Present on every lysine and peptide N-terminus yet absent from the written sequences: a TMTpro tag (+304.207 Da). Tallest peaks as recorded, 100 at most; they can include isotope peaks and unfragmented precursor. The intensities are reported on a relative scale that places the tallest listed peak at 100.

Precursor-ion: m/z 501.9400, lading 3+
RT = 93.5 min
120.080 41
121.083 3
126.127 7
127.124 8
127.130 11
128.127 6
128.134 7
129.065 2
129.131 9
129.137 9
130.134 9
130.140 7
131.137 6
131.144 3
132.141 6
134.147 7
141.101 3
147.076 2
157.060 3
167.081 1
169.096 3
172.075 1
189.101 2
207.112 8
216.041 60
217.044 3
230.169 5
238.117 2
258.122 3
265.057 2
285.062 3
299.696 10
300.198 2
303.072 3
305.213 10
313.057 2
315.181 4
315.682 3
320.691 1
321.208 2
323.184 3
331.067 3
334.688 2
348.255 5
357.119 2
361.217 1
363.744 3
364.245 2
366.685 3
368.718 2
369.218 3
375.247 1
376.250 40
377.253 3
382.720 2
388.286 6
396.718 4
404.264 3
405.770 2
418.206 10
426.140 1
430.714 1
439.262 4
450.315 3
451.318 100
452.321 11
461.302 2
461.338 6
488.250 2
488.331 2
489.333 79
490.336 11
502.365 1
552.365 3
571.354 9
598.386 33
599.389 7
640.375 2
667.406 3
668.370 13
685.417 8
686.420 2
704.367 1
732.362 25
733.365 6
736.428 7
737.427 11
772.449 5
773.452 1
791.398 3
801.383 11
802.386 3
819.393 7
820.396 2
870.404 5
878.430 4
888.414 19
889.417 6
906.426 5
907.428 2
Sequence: AIY[+79.9663]SSFK - near certain, 99%
Modified residues: phosphorylation on Y3; Molecular formula: C55[13C]14H109N10[15N]4O20P; Calculated mass: 1502.8031 Da; Precursor mass error: -3.3 ppm; Explained intensity: 79%; Backbone bonds with an ion: 6 of 6; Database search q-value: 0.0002; Observed mass: 1502.798 Da; Order not fixed by the main ion series: none
Fragment ions:
| m/z | ion |
|---|---|
| 451.318 | y1 |
| 489.333 | b2 |
| 216.041 | immonium Y(ph) |
| 120.080 | immonium F |
| 376.250 | b1 |
| 598.386 | y2 |
| 732.362 | b3 |
| 888.414 | b5-H2O |
| 490.336 | b2 M+1 |
| 452.321 | y1 M+1 |
| 801.383 | b4-H2O |
| 127.130 | reporter |
| 305.213 | cleaved tag |
| 299.696 | y2++ |
| 129.131 | reporter |
| 129.137 | reporter |
| 130.134 | reporter |
| 685.417 | y3 |
| 127.124 | reporter |
| 128.134 | reporter |
| 134.147 | reporter |
| 819.393 | b4 |
| 126.127 | reporter |
| 130.140 | reporter |
| 599.389 | y2 M+1 |
| 131.137 | reporter |
| 461.338 | a2 |
| 132.141 | reporter |
| 889.417 | b5-H2O M+1 |
| 733.365 | b3 M+1 |
| 128.127 | reporter |
| 906.426 | b5 |
| 348.255 | a1 |
| 772.449 | y4 |
| 878.430 | a5 |
| 131.144 | reporter |
| 217.044 | immonium Y(ph) M+1 |
| 377.253 | b1 M+1 |
| 331.067 | int. Y[+79.9663]S |
| 791.398 | a4 |
| 802.386 | b4-H2O M+1 |
| 303.072 | int. Y[+79.9663]S-CO |
| 667.406 | y3-H2O |
| 121.083 | immonium F M+1 |
| 313.057 | int. Y[+79.9663]S-H2O |
| 686.420 | y3 M+1 |
| 820.396 | b4 M+1 |
| 357.119 | int. IY[+79.9663] |
| 300.198 | y2++ M+1 |
| 907.428 | b5 M+1 |
| 704.367 | a3 |
| 773.452 | y4 M+1 |

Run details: Sample details: fraction: 5. Digestion of the proteins employed trypsin. Fragmentation used: HCD.